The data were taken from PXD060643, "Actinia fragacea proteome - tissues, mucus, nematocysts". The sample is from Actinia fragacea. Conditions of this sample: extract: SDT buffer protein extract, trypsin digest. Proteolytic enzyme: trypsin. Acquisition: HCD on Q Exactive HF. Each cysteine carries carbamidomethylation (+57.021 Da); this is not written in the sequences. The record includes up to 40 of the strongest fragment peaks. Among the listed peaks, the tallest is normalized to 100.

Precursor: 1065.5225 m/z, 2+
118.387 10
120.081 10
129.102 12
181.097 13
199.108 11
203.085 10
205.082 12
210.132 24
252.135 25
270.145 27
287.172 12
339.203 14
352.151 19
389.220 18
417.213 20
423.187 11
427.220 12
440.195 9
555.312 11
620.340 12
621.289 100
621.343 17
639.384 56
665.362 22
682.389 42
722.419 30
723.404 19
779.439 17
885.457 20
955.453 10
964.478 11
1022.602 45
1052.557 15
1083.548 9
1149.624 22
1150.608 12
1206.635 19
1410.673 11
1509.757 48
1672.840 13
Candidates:
- MATGPPGTLEKPTEVPTAFGE (0.99)
Formula: C94H148N22O32S; Calculated mass: 2129.0351 Da; Intensity explained: 46%; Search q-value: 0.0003; From protein: Cytochrome c oxidase subunit 5B, mitochondrial-like (LOC116293576, A0A6P8HW62); Order not shown by the fragments: M1-A2, T3-G4, P6-E10, P12-E14, P16-T17, G20-E21
Fragment assignments:
m/z 205.082: y2+
m/z 352.151: y3+
m/z 423.187: y4+
m/z 621.289: y6+
m/z 1672.840: y16+
m/z 885.457: y17++
m/z 964.478: y19++
m/z 203.085: b2+
m/z 955.453: b10+
m/z 1083.548: b11+
m/z 1410.673: b14+
m/z 1509.757: b15+
m/z 440.195: b5-H2O+
m/z 252.135: int(GPP)
m/z 270.145: int(PTA)
m/z 417.213: int(PTAF)
m/z 427.220: int(PTEV)
m/z 120.081: F immonium